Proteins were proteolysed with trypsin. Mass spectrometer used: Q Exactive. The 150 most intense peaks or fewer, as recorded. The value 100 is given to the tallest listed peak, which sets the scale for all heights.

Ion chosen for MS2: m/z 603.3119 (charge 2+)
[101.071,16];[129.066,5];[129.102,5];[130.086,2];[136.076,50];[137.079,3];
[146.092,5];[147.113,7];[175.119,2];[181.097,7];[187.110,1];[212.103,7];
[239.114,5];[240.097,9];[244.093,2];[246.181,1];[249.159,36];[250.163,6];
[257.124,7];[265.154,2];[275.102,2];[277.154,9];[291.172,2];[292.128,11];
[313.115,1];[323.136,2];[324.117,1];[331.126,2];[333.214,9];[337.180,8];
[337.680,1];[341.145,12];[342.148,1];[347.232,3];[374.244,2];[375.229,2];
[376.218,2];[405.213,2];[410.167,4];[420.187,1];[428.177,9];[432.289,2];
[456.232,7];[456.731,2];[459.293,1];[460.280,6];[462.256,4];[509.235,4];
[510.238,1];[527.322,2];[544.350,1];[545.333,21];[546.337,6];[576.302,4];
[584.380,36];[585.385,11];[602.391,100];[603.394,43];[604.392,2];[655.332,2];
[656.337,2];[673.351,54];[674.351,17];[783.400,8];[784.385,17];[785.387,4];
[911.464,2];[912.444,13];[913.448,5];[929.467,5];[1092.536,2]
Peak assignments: 101.071 immonium Q; 129.102 y1-H2O; 130.086 y1-NH3; 136.076 immonium Y; 137.079 immonium Y iso1; 147.113 y1; 212.103 internal-PN; 244.093 internal-NE; 246.181 y2; 249.159 a2; 250.163 a2 iso1; 257.124 internal-QQ; 277.154 b2; 292.128 internal-YQ; 313.115 internal-NES-H2O; 323.136 internal-PNE-H2O; 331.126 internal-NES; 333.214 y3; 337.180 y6(2+); 337.680 y6(2+) iso1; 341.145 internal-PNE; 342.148 internal-PNE iso1; 405.213 b3; 420.187 internal-YQQ; 428.177 internal-PNES; 456.232 y8-H2O(2+); 456.731 y8-H2O(2+) iso1; 462.256 y4; 576.302 y5; 673.351 y6; 674.351 y6 iso1; 783.400 y7-H2O; 784.385 y7-NH3; 785.387 y7-NH3 iso1; 911.464 y8-H2O; 912.444 y8-NH3; 913.448 y8-NH3 iso1; 929.467 y8; 1092.536 y9
Candidate: LYQQPNESVK (high, 99%)
Mods: none
Chemical formula: C53H84N14O18
Explained intensity: 55%
Bonds covered: 9 of 9
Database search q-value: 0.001
Protein: Mucin family signaling protein Msb2, putative (AFUA_4G04070, Q4W9Q8)
Measured neutral mass: 1204.609 Da
Order not fixed by the main ion series: none